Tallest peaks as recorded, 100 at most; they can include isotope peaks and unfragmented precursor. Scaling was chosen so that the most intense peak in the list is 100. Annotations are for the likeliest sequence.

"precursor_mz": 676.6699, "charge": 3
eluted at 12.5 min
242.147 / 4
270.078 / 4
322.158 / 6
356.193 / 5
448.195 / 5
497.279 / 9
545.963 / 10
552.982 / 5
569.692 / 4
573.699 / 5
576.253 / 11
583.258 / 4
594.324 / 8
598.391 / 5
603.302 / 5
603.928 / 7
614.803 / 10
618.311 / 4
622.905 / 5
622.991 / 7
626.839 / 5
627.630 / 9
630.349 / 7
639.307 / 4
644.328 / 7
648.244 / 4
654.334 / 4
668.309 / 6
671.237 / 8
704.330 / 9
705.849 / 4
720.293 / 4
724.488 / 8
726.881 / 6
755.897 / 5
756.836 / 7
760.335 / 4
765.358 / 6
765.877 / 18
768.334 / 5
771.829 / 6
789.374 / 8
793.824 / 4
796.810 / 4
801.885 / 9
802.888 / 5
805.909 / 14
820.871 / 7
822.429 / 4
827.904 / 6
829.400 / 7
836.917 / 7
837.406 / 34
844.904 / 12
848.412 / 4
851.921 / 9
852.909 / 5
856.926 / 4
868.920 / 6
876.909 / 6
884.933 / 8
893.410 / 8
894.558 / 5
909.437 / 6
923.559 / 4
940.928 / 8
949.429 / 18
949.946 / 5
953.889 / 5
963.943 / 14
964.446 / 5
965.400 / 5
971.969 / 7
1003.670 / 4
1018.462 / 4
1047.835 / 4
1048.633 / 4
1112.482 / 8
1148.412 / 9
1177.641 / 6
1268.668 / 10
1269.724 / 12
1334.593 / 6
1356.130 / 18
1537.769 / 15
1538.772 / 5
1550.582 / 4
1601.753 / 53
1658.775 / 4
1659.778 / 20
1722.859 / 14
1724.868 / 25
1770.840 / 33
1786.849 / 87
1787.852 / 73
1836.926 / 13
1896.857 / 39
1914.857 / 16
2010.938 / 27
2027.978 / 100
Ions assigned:
* 242.147 = b2
* 356.193 = b3
* 724.488 = y6
* 760.335 = b7
* 765.877 = y13^2
* 820.871 = b15^2
* 827.904 = y15-H2O^2
* 836.917 = y15^2
* 884.933 = y16-H2O^2
* 1268.668 = y11
* 1601.753 = y14
* 1722.859 = y16-CH4SO
* 1786.849 = y16
* 1787.852 = y16 M+1
What it could be:
#1 LQNAADM(ox)PANM(ox)DKHALKK	90%
Modifications: oxidation on M7 and oxidation on M11 | Monoisotopic mass: 2026.9928 Da | Matched intensity: 27% | Backbone bonds with an ion: 7 of 17 | From protein: Cytosolic purine 5'-nucleotidase (NT5C2, P49902) | Residues: 9-26 | Protein's organism: Homo sapiens | Observed mass: 2026.988 Da

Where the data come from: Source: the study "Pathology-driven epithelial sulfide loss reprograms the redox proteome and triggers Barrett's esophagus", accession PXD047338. The sample was sourced from Homo sapiens. Sample details: material: esophageal biopsy. The protein sample was treated with trypsin for digestion. MS used: timsTOF Pro 2.